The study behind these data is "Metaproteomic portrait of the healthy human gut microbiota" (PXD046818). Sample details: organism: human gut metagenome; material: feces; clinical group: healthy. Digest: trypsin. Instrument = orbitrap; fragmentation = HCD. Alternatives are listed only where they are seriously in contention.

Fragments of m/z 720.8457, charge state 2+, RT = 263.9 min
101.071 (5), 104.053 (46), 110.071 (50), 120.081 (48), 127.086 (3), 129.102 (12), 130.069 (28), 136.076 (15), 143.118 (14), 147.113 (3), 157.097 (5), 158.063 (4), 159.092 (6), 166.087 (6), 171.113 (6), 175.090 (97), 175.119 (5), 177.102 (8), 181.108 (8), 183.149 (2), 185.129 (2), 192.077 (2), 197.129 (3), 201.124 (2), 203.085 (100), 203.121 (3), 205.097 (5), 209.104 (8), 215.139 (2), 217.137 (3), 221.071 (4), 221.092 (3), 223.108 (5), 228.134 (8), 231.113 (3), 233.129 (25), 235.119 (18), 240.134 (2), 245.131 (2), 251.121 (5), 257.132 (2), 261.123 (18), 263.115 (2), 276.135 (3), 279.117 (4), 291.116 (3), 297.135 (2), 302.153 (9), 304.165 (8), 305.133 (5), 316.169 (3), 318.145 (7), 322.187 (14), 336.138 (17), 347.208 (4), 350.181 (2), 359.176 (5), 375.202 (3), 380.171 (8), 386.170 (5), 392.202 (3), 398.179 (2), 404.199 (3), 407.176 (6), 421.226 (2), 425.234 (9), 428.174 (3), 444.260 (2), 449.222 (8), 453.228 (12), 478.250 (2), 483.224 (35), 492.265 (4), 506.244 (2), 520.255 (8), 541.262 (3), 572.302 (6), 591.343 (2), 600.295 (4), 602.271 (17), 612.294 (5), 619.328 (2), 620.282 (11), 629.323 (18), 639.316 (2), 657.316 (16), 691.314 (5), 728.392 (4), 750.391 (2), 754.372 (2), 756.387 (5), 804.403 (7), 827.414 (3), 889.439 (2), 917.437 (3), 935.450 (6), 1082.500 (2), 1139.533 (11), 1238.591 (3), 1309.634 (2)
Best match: MAVGFMLAHPYGF
Confidence in the match: near certain, 99%
Mods: none
Precursor mass error: +2.7 ppm
Intensity explained: 73%
Bonds covered: 12 of 12
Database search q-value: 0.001
Neutral mass: 1439.677 Da
Cleavage: one end was not made by the enzyme
Annotation: 104.053 is immonium M, 110.071 is immonium H, 120.081 is immonium F, 129.102 is VG-CO internal, 136.076 is immonium Y, 143.118 is AV-CO internal, 157.097 is VG internal, 166.087 is y1, 171.113 is AV internal, 175.090 is a2, 181.108 is AH-CO internal, 185.129 is LA internal, 203.085 is b2, 205.097 is y2-H2O, 209.104 is AH internal, 217.137 is ML-CO internal, 221.092 is YG internal, 223.108 is y2, 228.134 is AVG internal, 233.129 is PY-CO internal, 235.119 is HP internal, 245.131 is ML internal, 251.121 is FM-CO internal, 261.123 is PY internal, 279.117 is FM internal, 302.153 is b3, 304.165 is VGF internal, 316.169 is MLA internal, 318.145 is PYG internal, 322.187 is LAH internal, 336.138 is GFM internal, 359.176 is b4, 375.202 is AVGF internal, 386.170 is y3, 392.202 is FML internal, 398.179 is HPY internal, 449.222 is GFML internal, 453.228 is MLAH internal, 478.250 is a5, 483.224 is y4, 506.244 is b5, 620.282 is y5, 691.314 is y6, 804.403 is y7, 935.450 is y8, 1082.500 is y9, 1139.533 is y10, 1238.591 is y11, 1309.634 is y12